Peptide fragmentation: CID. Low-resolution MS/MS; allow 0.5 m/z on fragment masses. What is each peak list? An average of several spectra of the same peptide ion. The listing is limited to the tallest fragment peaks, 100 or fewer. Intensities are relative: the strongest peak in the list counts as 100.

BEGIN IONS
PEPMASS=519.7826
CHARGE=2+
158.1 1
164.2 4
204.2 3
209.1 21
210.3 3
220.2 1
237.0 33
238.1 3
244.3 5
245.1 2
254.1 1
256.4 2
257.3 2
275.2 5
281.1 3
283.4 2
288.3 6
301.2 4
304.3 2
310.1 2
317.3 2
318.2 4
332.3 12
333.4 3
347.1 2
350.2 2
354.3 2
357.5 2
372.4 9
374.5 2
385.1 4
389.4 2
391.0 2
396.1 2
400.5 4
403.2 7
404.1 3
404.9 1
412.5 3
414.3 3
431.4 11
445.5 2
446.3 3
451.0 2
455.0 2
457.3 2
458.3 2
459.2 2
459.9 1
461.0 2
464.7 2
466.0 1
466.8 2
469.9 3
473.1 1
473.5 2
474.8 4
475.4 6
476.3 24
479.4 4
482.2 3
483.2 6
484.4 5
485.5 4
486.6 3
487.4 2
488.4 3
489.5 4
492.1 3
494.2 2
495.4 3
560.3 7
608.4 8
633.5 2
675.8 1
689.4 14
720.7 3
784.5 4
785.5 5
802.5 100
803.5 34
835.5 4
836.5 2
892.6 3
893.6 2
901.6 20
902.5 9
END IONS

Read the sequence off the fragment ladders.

Converting the precursor at m/z 519.7826 (2+) to neutral mass gives 1037.551 Da.

Starting from water plus a proton (19.018), the y series reads from the C-terminus:
y2 204.2: +185.2 = a mass that would fit A + N, or G + K/Q
y3 318.2: +114.0 = N
y4 431.4: +113.2 = L/I
y5 560.3: +128.9 = E
y6 689.4: +129.1 = E
y7 802.5: +113.1 = L/I
y8 901.6: +99.1 = V
Last y ion to MH+: 137.0 = H

b series read N-terminus first; origin at a proton (1.007):
b2 237.0: +236.0 = a mass that would fit H + V
b3 350.2: +113.2 = L/I
b4 479.4: +129.2 = E
b5 608.4: +129.0 = E
b7 835.5: +227.1 = a mass that would fit A + R, or K/Q + V, or L/I + N
b8 892.6: +57.1 = G
Delta (MH+ - H2O - last b): 127.9 = K/Q

The peptide comes out as HVLEELNGK, calculated mass 1037.551 Da. The masses do not tell L from I or K from Q, so that choice is not read from the ladders.

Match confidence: confident
Fragment assignments:
y2 204.2
y3 318.2
y4 431.4
y5 560.3
y6 689.4
y7 802.5
y8 901.6
b2 237.0
b3 350.2
b4 479.4
b5 608.4
b7 835.5
b8 892.6
y3-NH3 301.2
y4-NH3 414.3
y7-H2O 784.5
y7-NH3 785.5
b3-H2O 332.3
a2 209.1
y7 isotope 803.5
b7 isotope 836.5
b8 isotope 893.6
y8 isotope 902.5